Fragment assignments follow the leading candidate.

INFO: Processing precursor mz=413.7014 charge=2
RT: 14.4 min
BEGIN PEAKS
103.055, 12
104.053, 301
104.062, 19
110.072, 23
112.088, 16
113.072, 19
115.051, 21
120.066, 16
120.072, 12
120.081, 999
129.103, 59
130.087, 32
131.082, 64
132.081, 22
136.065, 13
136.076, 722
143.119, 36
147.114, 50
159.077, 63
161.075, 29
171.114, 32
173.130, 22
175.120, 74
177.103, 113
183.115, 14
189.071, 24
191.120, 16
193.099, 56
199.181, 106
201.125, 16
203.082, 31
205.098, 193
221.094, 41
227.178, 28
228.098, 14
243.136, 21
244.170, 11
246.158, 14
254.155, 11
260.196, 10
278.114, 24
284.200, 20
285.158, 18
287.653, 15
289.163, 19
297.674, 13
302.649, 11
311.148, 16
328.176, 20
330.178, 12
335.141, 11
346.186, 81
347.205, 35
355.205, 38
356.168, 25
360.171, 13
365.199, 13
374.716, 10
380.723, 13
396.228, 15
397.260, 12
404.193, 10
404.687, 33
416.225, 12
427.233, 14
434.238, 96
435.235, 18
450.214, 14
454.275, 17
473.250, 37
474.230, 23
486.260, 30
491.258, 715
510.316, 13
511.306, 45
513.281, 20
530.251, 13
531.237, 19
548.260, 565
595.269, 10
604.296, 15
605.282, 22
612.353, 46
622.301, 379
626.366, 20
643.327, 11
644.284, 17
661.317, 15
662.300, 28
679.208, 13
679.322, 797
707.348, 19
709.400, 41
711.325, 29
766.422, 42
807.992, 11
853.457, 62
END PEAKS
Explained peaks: 104.053: imm. M, 112.088: imm. R-NH3, 120.081: imm. F, 161.075: internal-GM-CO, 175.120: y1, 177.103: a2, 189.071: internal-GM, 205.098: b2, 246.158: y2, 302.649: y6-H2O^2+, 330.178: y3-NH3, 347.205: y3, 416.225: y4-H2O, 434.238: y4, 473.250: y5-H2O, 474.230: y5-NH3, 491.258: y5, 604.296: y6-H2O, 622.301: y6, 661.317: y7-H2O, 662.300: y7-NH3, 679.322: y7
ID: FGMGSTAR
Match confidence: 99%
Chemical formula: C34H55N11O11S
Monoisotopic mass: 825.3803 Da
Error: +9.6 ppm
Explained intensity: 56%
Bond coverage: 7 of 7
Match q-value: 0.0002
Precursor neutral mass: 825.388 Da
Stretches of unproven order: none
Probable second peptide in the scan: LLSASGPTGGHIK (3+, m/z 413.24): 147.114: y1, 227.178: b2, 260.196: y2, 397.260: y3, 612.353: y6, 709.400: y7, 766.422: y8, 853.457: y9

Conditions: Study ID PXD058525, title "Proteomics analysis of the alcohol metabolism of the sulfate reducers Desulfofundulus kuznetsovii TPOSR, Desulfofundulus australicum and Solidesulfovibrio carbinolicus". Recorded for this sample: material: cells; genotype: wild type; treatment: electron donor: methanol; dose: 20 mM; medium: sulfate basal medium with cobalt and vitamin B12; time: mid-exponential phase. The digest was prepared with trypsin. Measured on Orbitrap Exploris 480 (HCD).